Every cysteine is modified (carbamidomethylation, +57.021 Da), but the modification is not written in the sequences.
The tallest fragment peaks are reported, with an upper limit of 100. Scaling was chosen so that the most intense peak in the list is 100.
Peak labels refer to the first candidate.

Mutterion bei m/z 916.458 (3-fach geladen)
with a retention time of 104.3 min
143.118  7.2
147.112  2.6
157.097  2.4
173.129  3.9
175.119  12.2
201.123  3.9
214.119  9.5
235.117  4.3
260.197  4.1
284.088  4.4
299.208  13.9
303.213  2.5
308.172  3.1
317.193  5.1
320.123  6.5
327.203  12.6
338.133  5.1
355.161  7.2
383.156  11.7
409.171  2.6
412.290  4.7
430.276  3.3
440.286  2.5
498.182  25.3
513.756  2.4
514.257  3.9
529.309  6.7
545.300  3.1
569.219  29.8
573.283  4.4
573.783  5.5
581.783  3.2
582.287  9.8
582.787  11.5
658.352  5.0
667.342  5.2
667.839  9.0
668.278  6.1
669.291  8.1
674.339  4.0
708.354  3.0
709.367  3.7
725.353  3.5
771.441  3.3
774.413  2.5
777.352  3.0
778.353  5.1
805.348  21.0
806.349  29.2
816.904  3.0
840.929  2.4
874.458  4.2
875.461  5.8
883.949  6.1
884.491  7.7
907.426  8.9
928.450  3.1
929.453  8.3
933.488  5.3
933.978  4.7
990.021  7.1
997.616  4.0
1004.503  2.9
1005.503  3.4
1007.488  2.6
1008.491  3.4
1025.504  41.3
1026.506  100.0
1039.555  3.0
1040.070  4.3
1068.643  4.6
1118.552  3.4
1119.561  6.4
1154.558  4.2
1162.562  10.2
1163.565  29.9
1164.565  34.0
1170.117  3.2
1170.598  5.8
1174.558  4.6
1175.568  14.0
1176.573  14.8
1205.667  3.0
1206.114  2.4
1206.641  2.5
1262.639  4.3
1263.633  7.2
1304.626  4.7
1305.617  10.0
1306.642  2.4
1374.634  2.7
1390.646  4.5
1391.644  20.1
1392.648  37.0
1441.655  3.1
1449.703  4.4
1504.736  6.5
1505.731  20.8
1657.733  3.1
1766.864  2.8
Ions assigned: {"y1 +R": 175.12, "y2 +K": 303.21, "y4 +PE": 529.31, "y5 +E": 658.35, "y6 +I": 771.44, "y8 +II": 997.62, "y9 +A": 1068.64, "y15": 1766.86, "y15 2+": 883.95, "y16 2+ +V": 933.49, "y17 2+ +L": 990.02, "y18 2+ +V": 1039.56, "y19 2+ +C": 1119.56, "y20 2+ +T": 1170.12, "b3 +SSY": 338.13, "b4 +A": 409.17, "b3-H2O": 320.12}
Shortlist:
1. SSYATCVLVSEEDTHAIIIEPEKR 90%
Modified residues: only the fixed ones; Theoretical neutral mass: 2746.3484 Da; Explained intensity: 10%; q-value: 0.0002; Source protein: Fructose-1,6-bisphosphatase 1 (Fbp1, P19112); Taxon: Rattus norvegicus; Stretches of unproven order: S1-Y3, S10-H15, P21-E22
Further peaks fit a co-eluting peptide: GVGIISEGNETVEDIAAR (2+, m/z 915.47): b2 157.10, b3 214.12, y3 317.19, b4 327.20, y4 430.28, b5 440.29, y5 545.30, y8 874.46, y13 1390.65

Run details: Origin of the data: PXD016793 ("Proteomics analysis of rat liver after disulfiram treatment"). The sample analysed here came from Rattus norvegicus. Experimental condition: strain: Sprague-Dawley; material: liver; treatment: none (standard diet alone); dose: 0 mg/kg body weight; medium: standard diet; time: 12 weeks. enzyme=trypsin. Mass spectrometer: Q Exactive. Fragmentation method: HCD.